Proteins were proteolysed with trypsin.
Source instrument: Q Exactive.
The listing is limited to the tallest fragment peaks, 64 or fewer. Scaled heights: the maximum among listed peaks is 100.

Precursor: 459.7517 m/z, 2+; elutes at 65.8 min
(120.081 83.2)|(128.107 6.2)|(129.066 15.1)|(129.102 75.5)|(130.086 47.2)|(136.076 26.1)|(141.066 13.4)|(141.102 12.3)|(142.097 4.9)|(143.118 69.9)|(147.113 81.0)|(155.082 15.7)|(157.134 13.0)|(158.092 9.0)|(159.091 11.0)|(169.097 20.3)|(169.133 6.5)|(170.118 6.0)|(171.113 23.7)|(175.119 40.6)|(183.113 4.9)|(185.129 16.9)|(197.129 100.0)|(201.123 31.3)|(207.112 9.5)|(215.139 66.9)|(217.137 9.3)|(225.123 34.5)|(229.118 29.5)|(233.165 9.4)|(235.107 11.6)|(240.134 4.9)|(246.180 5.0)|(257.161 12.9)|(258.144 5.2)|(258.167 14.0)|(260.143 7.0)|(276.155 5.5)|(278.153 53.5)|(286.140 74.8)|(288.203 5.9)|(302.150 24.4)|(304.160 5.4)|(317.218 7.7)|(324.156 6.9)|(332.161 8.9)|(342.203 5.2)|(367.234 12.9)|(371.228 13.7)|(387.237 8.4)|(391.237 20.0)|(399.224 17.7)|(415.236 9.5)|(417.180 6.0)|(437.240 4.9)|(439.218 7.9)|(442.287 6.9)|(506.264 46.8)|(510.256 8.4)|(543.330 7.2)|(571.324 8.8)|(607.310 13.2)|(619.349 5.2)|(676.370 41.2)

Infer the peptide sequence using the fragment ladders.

For precursor m/z 459.7517 and charge 2+: neutral mass 917.489 Da.

Reading the y ions from the C-terminus, with water plus a proton (19.018) as the start:
y1 147.113: +128.095 = K
y2 278.153: +131.040 = M
y3 391.237: +113.084 = L/I
y4 506.264: +115.027 = D
y5 619.349: +113.085 = L/I
y6 676.370: +57.021 = G
From the final y ion to the whole peptide (MH+): 242.13 = a gap (could be E + L/I, or K + N, in either order)

From these steps alone: {242.13}GLDLMK. Mass does not tell L from I, so L stands for either.

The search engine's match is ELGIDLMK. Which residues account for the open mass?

EL accounts for the 242.13 gap (calc. 242.127).
Whole peptide: calculated 917.489 Da, measured 917.489.

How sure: confident
Peak identities:
| m/z | ion |
|---|---|
| 147.113 | y1 |
| 278.153 | y2 |
| 391.237 | y3 |
| 506.264 | y4 |
| 619.349 | y5 |
| 676.370 | y6 |
| 129.102 | y1-H2O |
| 130.086 | y1-NH3 |
| 260.143 | y2-H2O |
| 225.123 | b2-H2O |
| 510.256 | b5-H2O |
| 215.139 | a2 |
| 286.140 | int GID |
| 342.203 | int IDL |
| 399.224 | int LGID |